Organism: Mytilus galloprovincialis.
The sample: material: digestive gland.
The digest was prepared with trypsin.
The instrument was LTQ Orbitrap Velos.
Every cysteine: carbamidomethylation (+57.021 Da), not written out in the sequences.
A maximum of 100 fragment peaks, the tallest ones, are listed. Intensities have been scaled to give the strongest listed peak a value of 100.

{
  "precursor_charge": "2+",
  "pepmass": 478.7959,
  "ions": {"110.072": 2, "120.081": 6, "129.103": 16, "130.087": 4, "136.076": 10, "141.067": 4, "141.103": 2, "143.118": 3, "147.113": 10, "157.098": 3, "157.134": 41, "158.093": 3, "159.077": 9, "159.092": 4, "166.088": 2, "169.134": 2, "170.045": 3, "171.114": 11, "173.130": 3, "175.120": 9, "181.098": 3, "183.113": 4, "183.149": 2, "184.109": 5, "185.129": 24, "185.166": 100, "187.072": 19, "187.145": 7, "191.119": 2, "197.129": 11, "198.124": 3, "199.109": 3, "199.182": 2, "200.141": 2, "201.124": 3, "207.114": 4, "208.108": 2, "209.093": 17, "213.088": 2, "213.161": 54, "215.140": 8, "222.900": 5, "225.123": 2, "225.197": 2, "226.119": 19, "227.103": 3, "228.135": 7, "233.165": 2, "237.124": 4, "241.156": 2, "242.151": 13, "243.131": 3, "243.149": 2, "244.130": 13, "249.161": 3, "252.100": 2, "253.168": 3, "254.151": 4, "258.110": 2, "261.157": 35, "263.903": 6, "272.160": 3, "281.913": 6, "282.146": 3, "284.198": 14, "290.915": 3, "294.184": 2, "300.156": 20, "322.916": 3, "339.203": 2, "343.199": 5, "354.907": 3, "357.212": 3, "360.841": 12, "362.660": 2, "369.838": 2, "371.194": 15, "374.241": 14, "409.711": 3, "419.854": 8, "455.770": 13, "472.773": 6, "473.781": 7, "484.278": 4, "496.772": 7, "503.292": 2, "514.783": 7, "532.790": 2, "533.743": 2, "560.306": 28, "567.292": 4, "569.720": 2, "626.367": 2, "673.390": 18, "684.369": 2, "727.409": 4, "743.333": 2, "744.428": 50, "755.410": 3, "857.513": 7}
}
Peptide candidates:
  VLAIGEINK, 99%
Monoisotopic mass: 955.5702 Da; Precursor mass error: +7.3 ppm; Share of listed intensity explained: 63%; Bond coverage: 7 of 8; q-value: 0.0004; Protein: Ras GTPase-activating-like protein IQGAP1 (MGAL_10B071058, A0A8B6EJ05); Residues: 547-555; Residues whose order the peaks leave open: G5-E6
Interpreted peaks:
ion	m/z
y1-H2O	129.10
y1-NH3	130.09
internal IG-CO	143.12
y1	147.11
internal LA-CO	157.13
internal GE-CO	159.08
internal IG	171.11
internal LA	185.13
a2	185.17
internal GE	187.07
internal IN-CO	200.14
b2	213.16
internal IN	228.14
internal AIG	242.15
y2-NH3	244.13
y2	261.16
internal IGE-H2O	282.15
b3	284.20
internal IGE	300.16
y3-NH3	357.21
internal AIGE	371.19
y3	374.24
y5	560.31
y6	673.39
y7	744.43
y8	857.51